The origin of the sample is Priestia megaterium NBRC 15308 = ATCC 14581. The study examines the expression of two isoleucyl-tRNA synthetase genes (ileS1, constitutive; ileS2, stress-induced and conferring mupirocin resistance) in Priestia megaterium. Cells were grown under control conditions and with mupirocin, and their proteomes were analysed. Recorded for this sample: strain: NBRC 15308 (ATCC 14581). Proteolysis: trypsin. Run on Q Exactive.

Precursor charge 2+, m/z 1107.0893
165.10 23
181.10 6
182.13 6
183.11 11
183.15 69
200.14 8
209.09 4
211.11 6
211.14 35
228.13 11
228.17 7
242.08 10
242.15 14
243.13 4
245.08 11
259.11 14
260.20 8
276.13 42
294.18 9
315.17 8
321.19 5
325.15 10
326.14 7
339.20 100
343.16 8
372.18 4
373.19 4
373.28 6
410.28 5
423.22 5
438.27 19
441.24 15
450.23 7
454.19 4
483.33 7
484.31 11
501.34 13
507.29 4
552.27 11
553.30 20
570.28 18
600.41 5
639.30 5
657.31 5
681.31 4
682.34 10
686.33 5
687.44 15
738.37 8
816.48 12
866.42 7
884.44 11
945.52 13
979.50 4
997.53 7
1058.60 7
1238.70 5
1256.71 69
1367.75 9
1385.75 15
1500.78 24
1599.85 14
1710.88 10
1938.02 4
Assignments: b2-NH3 at 259.11, y2 at 260.20, b2 at 276.13, int SVQ at 315.17, int QPI at 339.20, int QVD at 343.16, int LEE at 372.18, b3 at 373.19, y3 at 373.28, int PIQV at 438.27, int EPTL at 441.24, y4-H2O at 483.33, y4-NH3 at 484.31, y4 at 501.34, int PIQVD at 553.30, int PTLEE at 570.28, y5 at 600.41, int PTLEES at 657.31, int PIQVDE at 682.34, y6 at 687.44, y7 at 816.48, y8 at 945.52, y9 at 1058.60, y11-H2O at 1238.70, y11 at 1256.71, y12-H2O at 1367.75, y12 at 1385.75, y13 at 1500.78, y14 at 1599.85, y15-NH3 at 1710.88
What it could be:
  FQPIQVDEPTLEESVQILK | 99%
Mods: none | Theoretical neutral mass: 2212.1627 Da | Mass error: +0.6 ppm | Explained intensity: 59% | Protein match: Negative regulator of genetic competence ClpC/MecB (clpC, A0A0B6AUG9) | Neutral mass: 2212.164 Da